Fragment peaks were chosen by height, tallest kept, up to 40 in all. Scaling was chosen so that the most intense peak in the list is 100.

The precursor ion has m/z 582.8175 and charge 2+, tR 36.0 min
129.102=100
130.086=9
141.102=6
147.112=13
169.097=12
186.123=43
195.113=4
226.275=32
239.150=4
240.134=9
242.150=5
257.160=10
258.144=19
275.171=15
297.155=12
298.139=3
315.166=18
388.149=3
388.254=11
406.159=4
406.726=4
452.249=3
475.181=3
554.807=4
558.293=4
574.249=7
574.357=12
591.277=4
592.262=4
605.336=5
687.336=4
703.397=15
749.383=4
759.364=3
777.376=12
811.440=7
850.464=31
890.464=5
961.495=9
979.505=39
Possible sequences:
1. GKEFESVIQK: firm, 99%
Modifications: none; Theoretical neutral mass: 1163.6186 Da; Error: +1.6 ppm; Explained intensity: 82%; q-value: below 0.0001; Protein: Phosphoserine aminotransferase (CHLRE_07g331550v5, A8IH03); Observed mass: 1163.620 Da; Residues whose order the peaks leave open: G1-K2, S6-V7
Fragment matches:
129.102,y1-H2O
130.086,y1-NH3
147.112,y1
169.097,b2-NH3
186.123,b2
242.150,internal IQ
257.160,y2-H2O
258.144,y2-NH3
275.171,y2
297.155,b3-H2O
298.139,b3-NH3
315.166,b3
388.149,internal EFE-H2O
388.254,y3
406.159,internal EFE
574.249,b5-NH3
574.357,y5
591.277,b5
703.397,y6
749.383,a7
759.364,b7-H2O
777.376,b7
850.464,y7
890.464,b8
961.495,y8-H2O
979.505,y8

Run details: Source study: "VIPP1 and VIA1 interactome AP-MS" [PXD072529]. Species in the dataset: Synechocystis sp. PCC 6803 and Chlamydomonas reinhardtii. Proteins were subjected to digestion with trypsin. The fragments were produced by HCD.